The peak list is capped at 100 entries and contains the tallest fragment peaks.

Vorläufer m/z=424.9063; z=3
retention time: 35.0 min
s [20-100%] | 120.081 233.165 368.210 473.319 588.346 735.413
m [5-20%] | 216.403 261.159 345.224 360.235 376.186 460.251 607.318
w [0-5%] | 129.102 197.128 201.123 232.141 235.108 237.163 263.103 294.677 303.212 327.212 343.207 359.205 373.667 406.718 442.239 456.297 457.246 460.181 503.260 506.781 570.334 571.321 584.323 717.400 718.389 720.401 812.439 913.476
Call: FIVTDLSGHRK (confidence 99%)
Modified residues: none
Monoisotopic mass: 1271.6986 Da
Precursor mass error: -1.2 ppm
Explained intensity: 31%
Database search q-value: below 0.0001
Protein's organism: Mus musculus
Order not fixed by the main ion series: F1-I2, D5-L6, S7-H9, R10-K11
Peak assignments: y2 at 303.212; y5 at 584.323; y7 at 812.439; y7²⁺ at 406.718; y8 at 913.476; y8²⁺ at 457.246; y9²⁺ at 506.781; b2 at 261.159; b3 at 360.235; y1-H2O at 129.102; a2 at 233.165; imm(F) at 120.081

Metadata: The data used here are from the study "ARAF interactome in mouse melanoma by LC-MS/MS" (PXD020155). In terms of species, the sample is from Mus musculus. Recorded for this sample: strain: NRAS-mutated mouse melanoma cells; material: cultured melanoma cells; medium: HAM F-12 with 10% fetal bovine serum; extract: anti-ARAF immunoprecipitation, on-bead tryptic digest. The digest was prepared with trypsin. Note that the data were acquired on Q Exactive HF-X with HCD fragmentation.